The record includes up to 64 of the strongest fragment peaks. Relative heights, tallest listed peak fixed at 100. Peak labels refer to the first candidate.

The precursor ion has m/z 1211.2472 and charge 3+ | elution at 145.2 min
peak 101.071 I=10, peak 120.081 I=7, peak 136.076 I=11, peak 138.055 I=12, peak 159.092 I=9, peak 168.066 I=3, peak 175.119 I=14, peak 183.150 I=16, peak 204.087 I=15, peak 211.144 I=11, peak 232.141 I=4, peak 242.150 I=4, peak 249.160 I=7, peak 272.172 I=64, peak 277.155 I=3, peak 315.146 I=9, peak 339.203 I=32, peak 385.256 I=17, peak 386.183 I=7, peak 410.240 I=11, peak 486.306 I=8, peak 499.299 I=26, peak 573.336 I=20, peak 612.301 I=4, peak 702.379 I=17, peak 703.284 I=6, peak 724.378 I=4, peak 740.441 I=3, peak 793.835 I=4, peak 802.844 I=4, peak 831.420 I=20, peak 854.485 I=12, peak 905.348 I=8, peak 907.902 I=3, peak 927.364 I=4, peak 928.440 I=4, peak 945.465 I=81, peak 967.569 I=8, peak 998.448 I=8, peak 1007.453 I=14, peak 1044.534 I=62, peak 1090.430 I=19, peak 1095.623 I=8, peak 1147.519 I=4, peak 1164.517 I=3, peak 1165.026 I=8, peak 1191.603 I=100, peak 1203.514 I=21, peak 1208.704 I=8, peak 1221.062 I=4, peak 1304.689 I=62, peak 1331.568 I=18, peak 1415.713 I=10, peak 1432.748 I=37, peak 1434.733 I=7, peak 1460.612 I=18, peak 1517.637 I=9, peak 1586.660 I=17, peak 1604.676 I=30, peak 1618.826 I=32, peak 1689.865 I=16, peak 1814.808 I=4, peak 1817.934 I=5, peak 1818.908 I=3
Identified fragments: 175.119 y1, 272.172 y2, 385.256 y3, 486.306 y4, 573.336 y5, 702.379 y6, 831.420 y7, 945.465 y8, 1044.534 y9, 1191.603 y10, 1304.689 y11, 1432.748 y12, 1618.826 y13, 1689.865 y14, 1817.934 y15, 277.155 b2, 1090.430 b10, 1203.514 b11, 1331.568 b12, 1460.612 b13, 1517.637 b14, 1604.676 b15, 802.844 b15^2, 1814.808 b17, 907.902 b17^2, 1007.453 b19^2, 1164.517 b21^2, 1221.062 b22^2, 928.440 y8-NH3, 1415.713 y12-NH3, 1586.660 b15-H2O, 793.835 b15-H2O^2, 998.448 b19-H2O^2, 249.160 a2, 183.150 int PI-CO, 211.144 int PI, 242.150 int LQ, 315.146 int WQ, 339.203 int PIQ, 386.183 int QAW, 410.240 int PIQA, 724.378 int PIQAWQ, 101.071 imm Q, 120.081 imm F, 136.076 imm Y, 159.092 imm W, 1165.026 b21^2 13C
Proposed peptides:
- YLC(+57.02)GAHSDGQ(+0.98)LQEGSPIQAWQLFVNEESTIPR - 0.99
Modifications: carbamidomethylation on C3 and deamidation on Q10; Chemical formula: C159H239N43O53S; Calculated monoisotopic mass: 3630.7049 Da; Mass error: +4.1 ppm; Taxon: Homo sapiens; Observed mass: 3630.720 Da; Order taken from the database: Y1-L2, C3-Q10, P16-I17

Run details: The sample is from Homo sapiens. Experimental condition: material: stimulated saliva; extract: LysC and trypsin digest; method: nano-LC C18 reversed phase, Q Exactive HF, top12 DDA HCD. Proteins were cut into peptides with trypsin. Fragment ions were generated by HCD.